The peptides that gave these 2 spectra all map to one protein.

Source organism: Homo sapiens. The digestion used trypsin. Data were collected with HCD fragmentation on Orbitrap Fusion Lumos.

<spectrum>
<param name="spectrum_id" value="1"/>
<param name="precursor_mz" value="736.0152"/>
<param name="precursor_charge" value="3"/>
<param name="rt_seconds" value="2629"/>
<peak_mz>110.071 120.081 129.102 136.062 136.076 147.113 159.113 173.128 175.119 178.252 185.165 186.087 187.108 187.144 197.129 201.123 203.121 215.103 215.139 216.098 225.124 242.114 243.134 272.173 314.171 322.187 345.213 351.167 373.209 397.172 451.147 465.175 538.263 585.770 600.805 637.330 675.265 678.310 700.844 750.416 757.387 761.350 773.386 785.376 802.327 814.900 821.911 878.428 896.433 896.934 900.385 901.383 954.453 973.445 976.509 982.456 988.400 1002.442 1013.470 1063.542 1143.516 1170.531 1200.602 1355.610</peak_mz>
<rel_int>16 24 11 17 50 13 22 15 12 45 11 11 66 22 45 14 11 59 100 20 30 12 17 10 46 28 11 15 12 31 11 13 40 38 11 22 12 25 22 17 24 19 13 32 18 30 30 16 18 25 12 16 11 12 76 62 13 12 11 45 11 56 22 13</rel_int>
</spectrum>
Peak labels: 175.12 [y1+ +R] | 322.19 [y2+ +F] | 538.26 [y4+ +SE] | 637.33 [y5+ +V] | 750.42 [y6+ +L] | 976.51 [y8+ +PE] | 1063.54 [y9+ +S] | 1200.60 [y10+ +H] | 600.81 [y10++] | 700.84 [y12++ +AE] | 757.39 [y13++ +L] | 814.90 [y14++ +D] | 896.43 [y15++ +Y] | 982.46 [y17++ +GD] | 243.13 [b2+ +EL] | 973.45 [y17-H2O++] | 225.12 [b2-H2O+] | 397.17 [b4-H2O+] | 675.27 [b6-H2O+] | 215.14 [a2+] | 159.11 [internal VS-CO] | 187.11 [internal VS] | 314.17 [internal LAE] | 451.15 [internal GDYD] | 110.07 [immonium H] | 120.08 [immonium F] | 136.08 [immonium Y] | 896.93 [y15++ 13C]
Best hit: ELGDYDLAEHSPELVSEFR, 99%

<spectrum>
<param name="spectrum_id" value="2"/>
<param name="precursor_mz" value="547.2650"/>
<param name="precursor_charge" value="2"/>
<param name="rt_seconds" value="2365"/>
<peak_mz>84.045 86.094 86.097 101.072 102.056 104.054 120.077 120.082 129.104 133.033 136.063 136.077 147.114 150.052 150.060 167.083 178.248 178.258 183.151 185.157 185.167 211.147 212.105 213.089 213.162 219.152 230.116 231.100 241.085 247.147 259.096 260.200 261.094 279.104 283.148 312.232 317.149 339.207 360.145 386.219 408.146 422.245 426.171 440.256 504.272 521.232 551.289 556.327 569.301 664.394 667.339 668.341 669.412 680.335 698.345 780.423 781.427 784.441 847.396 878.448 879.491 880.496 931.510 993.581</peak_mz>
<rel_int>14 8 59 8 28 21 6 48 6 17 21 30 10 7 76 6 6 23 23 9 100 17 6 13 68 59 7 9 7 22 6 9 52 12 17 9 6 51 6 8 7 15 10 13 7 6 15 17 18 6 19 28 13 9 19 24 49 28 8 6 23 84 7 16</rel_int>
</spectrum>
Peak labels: 150.06 [y1+ +M] | 279.10 [y2+ +E] | 408.15 [y3+ +E] | 847.40 [y7+] | 247.15 [b2+ +FV] | 261.09 [y2-H2O+] | 219.15 [a2+] | 339.21 [internal PIQ] | 360.15 [internal TEE] | 440.26 [internal PIQT] | 569.30 [internal PIQTE] | 698.35 [internal PIQTEE] | 84.05 [immonium E-H2O] | 86.10 [immonium L/I] | 101.07 [immonium Q] | 102.06 [immonium E] | 104.05 [immonium M] | 120.08 [immonium F]
Best hit: FVPIQTEEM, 98%

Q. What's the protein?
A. Band 4.1-like protein 5 (EPB41L5, Q9HCM4).

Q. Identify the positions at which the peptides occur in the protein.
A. ELGDYDLAEHSPELVSEFR (170-188), FVPIQTEEM (189-197).

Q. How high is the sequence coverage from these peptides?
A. Coverage = 28/733 residues = 4%.